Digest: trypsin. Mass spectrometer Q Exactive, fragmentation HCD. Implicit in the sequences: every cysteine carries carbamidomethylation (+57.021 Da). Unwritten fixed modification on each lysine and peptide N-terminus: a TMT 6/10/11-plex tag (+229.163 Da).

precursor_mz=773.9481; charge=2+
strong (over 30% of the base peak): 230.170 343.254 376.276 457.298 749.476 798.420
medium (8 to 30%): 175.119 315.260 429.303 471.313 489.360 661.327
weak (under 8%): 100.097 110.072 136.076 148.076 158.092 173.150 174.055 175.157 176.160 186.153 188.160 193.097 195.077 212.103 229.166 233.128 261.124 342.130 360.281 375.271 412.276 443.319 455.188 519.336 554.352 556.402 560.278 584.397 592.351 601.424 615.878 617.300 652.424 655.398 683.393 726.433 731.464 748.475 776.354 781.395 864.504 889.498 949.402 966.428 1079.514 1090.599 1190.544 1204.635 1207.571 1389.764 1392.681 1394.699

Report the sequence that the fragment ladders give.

The precursor sits at m/z 773.9481 with charge 2+, so the neutral mass is 1545.882 Da.

Here is the y series, read from the C-terminus and starting from water plus a proton (19.018):
y1 376.276: +357.258 = K(+229.16)
y2 489.360: +113.084 = L/I
y3 652.424: +163.064 = Y
y4 749.476: +97.052 = P
y5 864.504: +115.028 = D
y7 1090.599: +226.095 = a gap that could be E + P
y8 1204.635: +114.036 = N
Taking the last y ion from MH+ leaves 342.25 = L/I with the terminal +229.16

From the N-terminus, the b series, with one proton (1.007) as its origin:
b1 343.254: +342.247 = L/I with the terminal +229.16
b2 457.298: +114.044 = N
b3 554.352: +97.054 = P
b4 683.393: +129.041 = E
b5 798.420: +115.027 = D

This spectrum was matched to LNPEDPYLK, which has a computed mass of 1545.881 Da. The ladders do not distinguish L from I.

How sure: 0.99
Marked peaks: 376.276 (y1) | 489.360 (y2) | 652.424 (y3) | 749.476 (y4) | 864.504 (y5) | 1090.599 (y7) | 1204.635 (y8) | 343.254 (b1) | 457.298 (b2) | 554.352 (b3) | 683.393 (b4) | 798.420 (b5) | 731.464 (y4-H2O) | 781.395 (b5-NH3) | 315.260 (a1) | 429.303 (a2) | 655.398 (a4) | 212.103 (int NP) | 233.128 (int PY-CO) | 261.124 (int PY) | 342.130 (int PED) | 136.076 (immonium Y) | 230.170 (cleaved tag)